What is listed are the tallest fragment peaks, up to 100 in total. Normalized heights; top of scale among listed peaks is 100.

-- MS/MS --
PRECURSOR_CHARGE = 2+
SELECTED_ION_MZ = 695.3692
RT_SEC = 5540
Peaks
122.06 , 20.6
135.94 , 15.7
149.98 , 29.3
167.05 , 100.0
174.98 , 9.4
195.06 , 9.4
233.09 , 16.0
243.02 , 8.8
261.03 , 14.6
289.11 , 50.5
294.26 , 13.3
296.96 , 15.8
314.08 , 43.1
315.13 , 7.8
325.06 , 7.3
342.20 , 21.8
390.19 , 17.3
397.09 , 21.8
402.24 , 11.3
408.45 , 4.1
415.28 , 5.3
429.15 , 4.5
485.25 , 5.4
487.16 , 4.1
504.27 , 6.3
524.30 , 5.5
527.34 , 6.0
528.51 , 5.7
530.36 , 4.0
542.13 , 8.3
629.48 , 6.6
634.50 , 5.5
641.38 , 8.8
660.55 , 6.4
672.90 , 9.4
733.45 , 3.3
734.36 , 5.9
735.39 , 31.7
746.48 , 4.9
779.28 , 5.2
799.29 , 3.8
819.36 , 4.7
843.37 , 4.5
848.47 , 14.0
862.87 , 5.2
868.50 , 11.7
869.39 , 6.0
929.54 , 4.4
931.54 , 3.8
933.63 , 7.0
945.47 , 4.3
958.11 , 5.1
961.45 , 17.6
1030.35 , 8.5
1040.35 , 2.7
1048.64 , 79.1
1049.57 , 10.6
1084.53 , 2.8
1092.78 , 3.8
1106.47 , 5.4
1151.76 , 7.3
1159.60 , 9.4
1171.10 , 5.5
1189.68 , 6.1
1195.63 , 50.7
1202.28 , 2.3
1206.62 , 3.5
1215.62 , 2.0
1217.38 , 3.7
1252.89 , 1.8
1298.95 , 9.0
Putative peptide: H[Carbamidomethyl]FSLLTIMTNR
ID confidence: 0.75
Close rivals: [Carbamidomethyl]-HFSLLTIMTNR (0.10)
The site of the modification is ambiguous.
Protein match: Vitamin D-binding protein (GC, Q3MHN5)
Position in protein: 208-218
Species: Bos taurus
Peaks accounted for (best match):
ion	m/z
y1	174.98
y2	289.11
y3	390.19
y6	735.39
y7	848.47
y8	961.45
y9	1048.64
y10	1195.63
b2	342.20
b3	429.15
b4	542.13
b10	1215.62
y4-17	504.27
b4-18	524.30
b9-17	1084.53
a1	167.05
a2	314.08
y9 M+1	1049.57

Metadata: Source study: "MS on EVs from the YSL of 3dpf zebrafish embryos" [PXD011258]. Source organism: Danio rerio. The study characterises extracellular vesicles (exosomes) in zebrafish using CD63-pHluorin as a marker. EVs from cultured zebrafish fibroblasts were profiled first. Then EVs from dissociated 3 dpf embryos expressing CD63-pHluorin in the yolk syncytial layer were enriched by GFP-trap and compared with a background pull-down from non-expressing control embryos. Enzymatic digestion was performed using trypsin. These are HCD spectra acquired on LTQ Orbitrap. Fragment tolerance: 0.5 m/z.